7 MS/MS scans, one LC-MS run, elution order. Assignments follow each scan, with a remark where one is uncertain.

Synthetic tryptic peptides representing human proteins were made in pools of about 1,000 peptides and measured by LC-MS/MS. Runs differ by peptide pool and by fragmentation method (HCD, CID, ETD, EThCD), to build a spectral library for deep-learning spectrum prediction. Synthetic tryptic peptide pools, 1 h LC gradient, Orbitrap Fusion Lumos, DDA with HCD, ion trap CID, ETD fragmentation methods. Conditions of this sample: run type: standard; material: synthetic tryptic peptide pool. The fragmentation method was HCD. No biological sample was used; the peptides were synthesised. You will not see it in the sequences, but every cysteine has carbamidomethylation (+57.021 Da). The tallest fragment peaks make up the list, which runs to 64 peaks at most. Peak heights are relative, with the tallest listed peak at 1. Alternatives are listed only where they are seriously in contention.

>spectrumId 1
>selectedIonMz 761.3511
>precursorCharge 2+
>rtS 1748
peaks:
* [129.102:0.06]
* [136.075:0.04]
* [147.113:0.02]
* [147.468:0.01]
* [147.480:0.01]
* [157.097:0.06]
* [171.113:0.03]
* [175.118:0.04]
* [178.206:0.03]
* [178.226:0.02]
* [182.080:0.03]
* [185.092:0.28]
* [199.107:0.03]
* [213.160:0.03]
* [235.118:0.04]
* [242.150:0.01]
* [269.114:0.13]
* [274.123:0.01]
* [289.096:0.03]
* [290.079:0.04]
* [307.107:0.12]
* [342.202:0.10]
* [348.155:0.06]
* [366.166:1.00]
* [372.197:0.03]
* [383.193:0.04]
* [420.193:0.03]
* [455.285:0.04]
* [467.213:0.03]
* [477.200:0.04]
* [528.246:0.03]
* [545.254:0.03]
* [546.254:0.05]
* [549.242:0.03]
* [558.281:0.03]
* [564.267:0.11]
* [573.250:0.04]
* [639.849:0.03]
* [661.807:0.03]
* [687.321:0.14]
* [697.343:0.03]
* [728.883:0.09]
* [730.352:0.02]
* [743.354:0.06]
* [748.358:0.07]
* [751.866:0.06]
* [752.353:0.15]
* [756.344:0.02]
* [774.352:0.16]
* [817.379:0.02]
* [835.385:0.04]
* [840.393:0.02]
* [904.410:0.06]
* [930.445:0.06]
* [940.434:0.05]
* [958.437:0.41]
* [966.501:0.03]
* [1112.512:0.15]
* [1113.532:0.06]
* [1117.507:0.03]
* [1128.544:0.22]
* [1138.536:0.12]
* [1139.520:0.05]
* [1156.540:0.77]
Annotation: y1 +Y 182.080, y2 +S 269.114, y3 +P 366.166, y4 +T 467.213, y5 +P 564.267, y7 +PS 748.358, y8 +S 835.385, b3 +RSQ 372.197, b4 +W 558.281, b5 +E 687.321, b6 +S 774.352, b8 +PS 958.437, b9^2+ +P 528.246, b10 +T 1156.540, y3-H2O 348.155, y5-H2O 546.254, y8-H2O 817.379, b6-H2O 756.344, b8-H2O 940.434, b10-H2O 1138.536, b10-NH3 1139.520, b12-H2O^2+ 661.807, a8 930.445, a10 1128.544, precursor-H2O^2+ 752.353, int. SP-CO 157.097, int. PT-CO 171.113, int. SP 185.092, int. PT 199.107, int. PSPT 383.193, imm(Y) 136.075
Leading candidate: RSQWESPSPTPSY
Reliability: 0.99
PTMs: none

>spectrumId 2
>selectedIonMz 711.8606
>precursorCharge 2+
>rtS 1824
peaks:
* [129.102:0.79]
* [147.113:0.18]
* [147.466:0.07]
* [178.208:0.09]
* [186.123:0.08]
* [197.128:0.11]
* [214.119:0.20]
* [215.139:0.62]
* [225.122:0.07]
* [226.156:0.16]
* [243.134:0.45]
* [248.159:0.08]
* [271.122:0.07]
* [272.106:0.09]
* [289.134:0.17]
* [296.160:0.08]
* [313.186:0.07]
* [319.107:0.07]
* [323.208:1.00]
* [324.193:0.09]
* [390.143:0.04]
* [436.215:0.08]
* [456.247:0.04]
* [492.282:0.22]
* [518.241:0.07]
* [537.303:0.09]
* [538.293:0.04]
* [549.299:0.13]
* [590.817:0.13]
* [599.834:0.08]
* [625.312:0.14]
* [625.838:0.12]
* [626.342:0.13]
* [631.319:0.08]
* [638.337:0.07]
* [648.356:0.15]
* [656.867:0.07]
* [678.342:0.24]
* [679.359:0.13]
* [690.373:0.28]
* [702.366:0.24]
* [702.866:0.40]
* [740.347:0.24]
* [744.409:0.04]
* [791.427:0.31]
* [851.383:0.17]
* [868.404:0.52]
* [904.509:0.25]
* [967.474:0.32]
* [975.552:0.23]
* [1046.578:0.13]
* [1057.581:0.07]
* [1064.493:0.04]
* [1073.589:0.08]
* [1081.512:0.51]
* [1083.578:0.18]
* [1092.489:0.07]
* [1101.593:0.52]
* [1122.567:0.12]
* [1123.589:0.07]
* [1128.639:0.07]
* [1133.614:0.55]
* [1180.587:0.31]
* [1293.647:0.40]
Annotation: y1 +K 147.113, y4 +EYV 538.293, y5 +S 625.312, y6 +D 740.347, y7 +Q 868.404, y8 +V 967.474, y9 +N 1081.512, y10 +V 1180.587, b2 +EI 243.134, b4 +VN 456.247, y1-H2O 129.102, y7-NH3 851.383, y9-NH3 1064.493, y11-H2O^2+ 638.337, b2-H2O 225.122, b3-H2O 324.193, b5-H2O 537.303, a2 215.139, int. VNV 313.186
Leading candidate: EIVNVQDSEYVK
Reliability: 0.99
PTMs: none

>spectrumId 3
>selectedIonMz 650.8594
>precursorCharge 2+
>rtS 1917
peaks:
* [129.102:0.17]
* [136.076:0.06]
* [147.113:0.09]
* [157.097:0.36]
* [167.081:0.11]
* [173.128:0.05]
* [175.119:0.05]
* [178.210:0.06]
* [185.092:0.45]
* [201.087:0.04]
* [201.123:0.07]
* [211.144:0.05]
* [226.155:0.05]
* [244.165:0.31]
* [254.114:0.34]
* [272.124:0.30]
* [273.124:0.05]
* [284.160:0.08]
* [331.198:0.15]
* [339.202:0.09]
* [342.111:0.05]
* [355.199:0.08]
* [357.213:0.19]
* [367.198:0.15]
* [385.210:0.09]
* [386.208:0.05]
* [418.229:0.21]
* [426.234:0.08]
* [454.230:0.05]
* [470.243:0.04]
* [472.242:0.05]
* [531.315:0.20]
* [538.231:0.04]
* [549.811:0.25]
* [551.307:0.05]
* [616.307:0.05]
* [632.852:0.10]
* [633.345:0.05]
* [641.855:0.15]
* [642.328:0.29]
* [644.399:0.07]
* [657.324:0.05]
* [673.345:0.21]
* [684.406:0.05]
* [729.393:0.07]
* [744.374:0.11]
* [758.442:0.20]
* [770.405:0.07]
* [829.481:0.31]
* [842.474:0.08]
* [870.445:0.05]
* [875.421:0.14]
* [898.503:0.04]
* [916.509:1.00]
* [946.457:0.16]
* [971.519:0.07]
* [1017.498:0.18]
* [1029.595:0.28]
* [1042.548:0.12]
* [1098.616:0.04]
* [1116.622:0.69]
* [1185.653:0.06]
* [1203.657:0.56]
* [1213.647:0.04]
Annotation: y1 +K 147.113, y2 +P 244.165, y3 +S 331.198, y4 +S 418.229, y5 +I 531.315, y6 +I 644.399, y7 +N 758.442, y8 +A 829.481, y9 +S 916.509, y10 +L 1029.595, y11 +S 1116.622, y12 +S 1203.657, b2 +PS 185.092, b3 +S 272.124, b4 +L 385.210, b5 +S 472.242, b7 +AN 657.324, b8 +I 770.405, y1-H2O 129.102, y2-H2O 226.155, y9-H2O 898.503, y11-H2O 1098.616, y11-H2O^2+ 549.811, y12-H2O 1185.653, b2-H2O 167.081, b3-H2O 254.114, b4-H2O 367.198, b5-H2O 454.230, a2 157.097, a4 357.213, precursor-H2O^2+ 641.855, int. SL-CO 173.128, int. SL 201.123, int. SAN 273.124, int. LSAN 386.208
Leading candidate: PSSLSANIISSPK
Reliability: 0.99
PTMs: none

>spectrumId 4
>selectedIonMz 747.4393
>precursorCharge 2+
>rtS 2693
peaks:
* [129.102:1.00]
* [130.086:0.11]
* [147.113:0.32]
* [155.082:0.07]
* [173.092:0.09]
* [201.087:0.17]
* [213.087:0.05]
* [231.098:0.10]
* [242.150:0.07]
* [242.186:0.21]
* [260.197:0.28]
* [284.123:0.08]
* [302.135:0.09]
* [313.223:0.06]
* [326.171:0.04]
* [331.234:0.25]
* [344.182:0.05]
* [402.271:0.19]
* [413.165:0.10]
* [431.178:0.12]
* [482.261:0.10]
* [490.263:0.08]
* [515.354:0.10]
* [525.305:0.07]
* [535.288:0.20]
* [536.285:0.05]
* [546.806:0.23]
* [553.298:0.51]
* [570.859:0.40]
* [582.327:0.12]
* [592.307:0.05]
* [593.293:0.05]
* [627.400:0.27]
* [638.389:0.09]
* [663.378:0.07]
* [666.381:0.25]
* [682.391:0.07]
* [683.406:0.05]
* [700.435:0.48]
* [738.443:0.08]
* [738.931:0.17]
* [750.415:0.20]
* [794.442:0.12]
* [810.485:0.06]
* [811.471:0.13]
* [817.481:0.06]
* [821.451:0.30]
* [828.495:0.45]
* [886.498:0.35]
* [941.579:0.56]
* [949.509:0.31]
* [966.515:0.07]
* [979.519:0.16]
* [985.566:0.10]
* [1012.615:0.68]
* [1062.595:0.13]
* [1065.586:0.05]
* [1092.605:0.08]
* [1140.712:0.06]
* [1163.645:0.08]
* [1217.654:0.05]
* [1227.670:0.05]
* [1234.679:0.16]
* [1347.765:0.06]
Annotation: y1 +K 147.113, y2 +L 260.197, y3 +A 331.234, y4 +A 402.271, y5 +L 515.354, y7 +GQ 700.435, y8 +Q 828.495, y9 +L 941.579, y10 +A 1012.615, y11 +K 1140.712, y11^2+ 570.859, y12^2+ +I 627.400, b4 482.261, b5 +A 553.298, b6 +L 666.381, b7 +Q 794.442, b9 +GQ 979.519, b9^2+ 490.263, b10 +L 1092.605, b10^2+ 546.806, b11 +A 1163.645, b11^2+ 582.327, b12 +A 1234.679, b13 +L 1347.765, y1-H2O 129.102, y1-NH3 130.086, y2-H2O 242.186, y3-H2O 313.223, y7-NH3 683.406, y8-NH3 811.471, b5-H2O 535.288, b12-NH3 1217.654, a2 213.087, a3 326.171, a5 525.305, a6 638.389, precursor-NH3^2+ 738.931, int. LQ 242.150, b5-H2O isotope 536.285
Leading candidate: E[Dehydrated]EIKALQGQLAALK
Reliability: 0.45
Also possible: EE[Dehydrated]IKALQGQLAALK (0.45)

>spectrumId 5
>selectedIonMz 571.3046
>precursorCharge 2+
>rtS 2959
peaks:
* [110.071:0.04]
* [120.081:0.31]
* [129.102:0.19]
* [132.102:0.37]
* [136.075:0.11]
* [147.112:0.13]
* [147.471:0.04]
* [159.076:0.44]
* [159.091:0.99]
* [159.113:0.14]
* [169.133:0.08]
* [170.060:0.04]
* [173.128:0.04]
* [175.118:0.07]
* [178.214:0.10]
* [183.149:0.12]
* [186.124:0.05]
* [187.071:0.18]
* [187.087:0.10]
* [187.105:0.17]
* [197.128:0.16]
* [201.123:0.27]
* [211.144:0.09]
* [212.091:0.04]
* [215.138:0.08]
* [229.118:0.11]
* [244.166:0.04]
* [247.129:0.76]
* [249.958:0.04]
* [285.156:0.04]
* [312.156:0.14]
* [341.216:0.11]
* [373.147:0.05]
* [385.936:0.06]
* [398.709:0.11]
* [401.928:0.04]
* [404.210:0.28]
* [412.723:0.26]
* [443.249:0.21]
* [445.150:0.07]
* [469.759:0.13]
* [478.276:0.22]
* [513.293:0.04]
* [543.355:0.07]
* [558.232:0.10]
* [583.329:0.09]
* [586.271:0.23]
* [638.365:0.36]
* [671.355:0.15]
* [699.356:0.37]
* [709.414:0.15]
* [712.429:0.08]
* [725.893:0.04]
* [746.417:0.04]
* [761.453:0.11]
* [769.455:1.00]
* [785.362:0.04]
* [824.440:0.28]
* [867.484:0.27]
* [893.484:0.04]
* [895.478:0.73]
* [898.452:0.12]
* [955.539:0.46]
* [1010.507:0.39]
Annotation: y1 +L 132.102, y2 +D 247.129, y4 +PV 443.249, y6 +RL 712.429, y7 +G 769.455, y8 +W 955.539, y8^2+ 478.276, b2 +DA 187.071, b3 +W 373.147, b5 +GR 586.271, b6 +L 699.356, b7^2+ +P 398.709, b8 +V 895.478, b9 +D 1010.507, y2-H2O 229.118, y8-NH3^2+ 469.759, a2 159.076, a6 671.355, a8 867.484, int. PV-CO 169.133, int. LP-CO 183.149, int. PV 197.128, int. LP 211.144, int. PVD 312.156, int. WGRL 513.293, imm(W) 159.091
Leading candidate: DAWGRLPVDL
Reliability: 0.99
PTMs: none

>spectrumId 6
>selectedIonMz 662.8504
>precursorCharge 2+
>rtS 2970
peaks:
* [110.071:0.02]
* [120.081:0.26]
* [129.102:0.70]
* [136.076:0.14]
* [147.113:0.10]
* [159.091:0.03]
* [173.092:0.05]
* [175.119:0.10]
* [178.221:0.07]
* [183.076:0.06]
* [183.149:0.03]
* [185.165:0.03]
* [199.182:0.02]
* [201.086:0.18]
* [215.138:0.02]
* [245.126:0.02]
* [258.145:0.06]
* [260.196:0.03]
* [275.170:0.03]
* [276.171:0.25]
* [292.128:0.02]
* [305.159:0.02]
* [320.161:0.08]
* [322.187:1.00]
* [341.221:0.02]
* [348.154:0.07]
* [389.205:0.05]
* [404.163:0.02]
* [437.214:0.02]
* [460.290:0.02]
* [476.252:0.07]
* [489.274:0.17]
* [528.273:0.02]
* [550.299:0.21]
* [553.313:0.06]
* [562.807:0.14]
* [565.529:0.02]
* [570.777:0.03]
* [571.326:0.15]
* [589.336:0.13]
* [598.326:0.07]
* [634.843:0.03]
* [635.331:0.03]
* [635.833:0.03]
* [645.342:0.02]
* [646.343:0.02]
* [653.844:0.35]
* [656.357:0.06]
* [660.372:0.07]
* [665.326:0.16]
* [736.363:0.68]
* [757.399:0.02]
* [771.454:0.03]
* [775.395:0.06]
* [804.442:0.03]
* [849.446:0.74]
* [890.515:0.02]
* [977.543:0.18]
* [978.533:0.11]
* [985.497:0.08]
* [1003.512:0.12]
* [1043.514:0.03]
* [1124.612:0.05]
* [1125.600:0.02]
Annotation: y1 +R 175.119, y2 +F 322.187, y3 +D 437.214, y4 +L 550.299, y5 +D 665.326, y6 +A 736.363, y7 +L 849.446, y8 +K 977.543, y8^2+ 489.274, y9 +F 1124.612, y9^2+ 562.807, y10^2+ +A 598.326, b2 +EA 201.086, b3 +F 348.154, b4 +K 476.252, b5 +L 589.336, b6 +A 660.372, b7 +D 775.395, b9 +LD 1003.512, y2-NH3 305.159, b2-H2O 183.076, b5-H2O 571.326, b9-H2O 985.497, a2 173.092, a3 320.161, precursor-H2O^2+ 653.844, int. FK 276.171, int. AFKL 460.290, imm(F) 120.081, y8 isotope 978.533, y9 isotope 1125.600
Leading candidate: EAFKLADLDFR
Reliability: 0.99
PTMs: none

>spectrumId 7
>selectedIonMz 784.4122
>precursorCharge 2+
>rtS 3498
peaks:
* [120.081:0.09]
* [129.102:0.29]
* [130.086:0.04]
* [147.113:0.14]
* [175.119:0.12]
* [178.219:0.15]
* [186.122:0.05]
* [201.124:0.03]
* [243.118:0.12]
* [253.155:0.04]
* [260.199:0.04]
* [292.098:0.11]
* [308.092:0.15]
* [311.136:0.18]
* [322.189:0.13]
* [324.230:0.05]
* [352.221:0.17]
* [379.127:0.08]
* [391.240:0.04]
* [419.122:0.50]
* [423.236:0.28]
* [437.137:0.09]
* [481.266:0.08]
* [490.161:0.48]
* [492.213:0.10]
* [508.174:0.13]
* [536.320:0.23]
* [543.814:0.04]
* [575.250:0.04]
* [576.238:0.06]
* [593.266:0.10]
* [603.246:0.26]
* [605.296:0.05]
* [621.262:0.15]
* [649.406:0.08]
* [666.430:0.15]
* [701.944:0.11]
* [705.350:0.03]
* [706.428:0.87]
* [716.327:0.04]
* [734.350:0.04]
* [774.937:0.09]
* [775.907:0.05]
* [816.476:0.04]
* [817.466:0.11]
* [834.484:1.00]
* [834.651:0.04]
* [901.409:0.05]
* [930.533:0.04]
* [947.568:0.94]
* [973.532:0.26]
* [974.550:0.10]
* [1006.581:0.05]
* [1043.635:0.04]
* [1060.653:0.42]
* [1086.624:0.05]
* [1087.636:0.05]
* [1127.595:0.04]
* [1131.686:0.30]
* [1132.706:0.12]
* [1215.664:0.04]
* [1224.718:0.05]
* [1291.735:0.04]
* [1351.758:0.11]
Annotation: y1 +R 175.119, y2 +F 322.189, y3 +T 423.236, y4 +L 536.320, y5 +L 649.406, y6 +G 706.428, y7 +Q 834.484, y8 +L 947.568, y9 +L 1060.653, y10 +A 1131.686, y12 +GM[Dioxidation] 1351.758, b4 437.137, b5 +A 508.174, b6 +L 621.262, b7 +L 734.350, y7-H2O 816.476, y7-NH3 817.466, y8-NH3 930.533, y9-NH3 1043.635, b4-H2O 419.122, b5-H2O 490.161, b6-H2O 603.246, b7-H2O 716.327, b9-H2O 901.409, b11-H2O 1127.595, a6 593.266, precursor-NH3^2+ 775.907, int. GM[Dioxidation]A 292.098, int. SGM[Dioxidation] 308.092, int. SGM[Dioxidation]A 379.127, imm(F) 120.081, y10 isotope 1132.706
Leading candidate: ESGM[Dioxidation]ALLQGLLTFR
Reliability: 0.90
PTMs: dioxidation on M4